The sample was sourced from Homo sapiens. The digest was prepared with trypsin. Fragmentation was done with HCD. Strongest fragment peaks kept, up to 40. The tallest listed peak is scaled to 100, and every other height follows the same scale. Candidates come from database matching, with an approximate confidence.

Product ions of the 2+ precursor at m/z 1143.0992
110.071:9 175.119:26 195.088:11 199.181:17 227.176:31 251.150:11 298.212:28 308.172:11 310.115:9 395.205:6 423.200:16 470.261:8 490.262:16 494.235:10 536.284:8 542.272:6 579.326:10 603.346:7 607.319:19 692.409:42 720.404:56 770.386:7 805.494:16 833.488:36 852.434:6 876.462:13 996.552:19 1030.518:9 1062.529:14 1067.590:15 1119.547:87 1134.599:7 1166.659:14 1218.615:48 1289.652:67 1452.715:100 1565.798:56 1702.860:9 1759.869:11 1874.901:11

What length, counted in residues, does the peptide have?
21 residues in total.

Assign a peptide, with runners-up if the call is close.
1. LLALDGHLYAVGGEC[Carbamidomethyl]LLSVER: 99%

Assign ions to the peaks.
[(1452.715, "y13"), (1119.547, "y10"), (1289.652, "y12"), (720.404, "b7"), (1565.798, "y14"), (1218.615, "y11"), (692.409, "a7"), (833.488, "b8"), (227.176, "b2"), (298.212, "b3"), (175.119, "y1"), (996.552, "b9"), (199.181, "a2"), (490.262, "y4"), (805.494, "a8"), (423.200, "int(LDGH)"), (1067.590, "b10"), (1166.659, "b11"), (1062.529, "y9"), (876.462, "y7"), (1759.869, "y16"), (1874.901, "y17"), (251.150, "int(HL)"), (195.088, "int(GH)"), (308.172, "int(GHL)"), (310.115, "int(DGH)"), (110.071, "imm H"), (1702.860, "y15"), (603.346, "y5"), (1134.599, "prec-NH3++")]

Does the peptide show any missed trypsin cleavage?
The peptide contains none.

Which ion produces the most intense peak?
You are looking at y13 at m/z 1452.715, which corresponds to the last 13 residues (YAVGGECLLSVER), charge 1+.

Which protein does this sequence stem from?
Kelch repeat and BTB domain-containing protein 11 (KBTBD11, O94819), residues 407 to 427.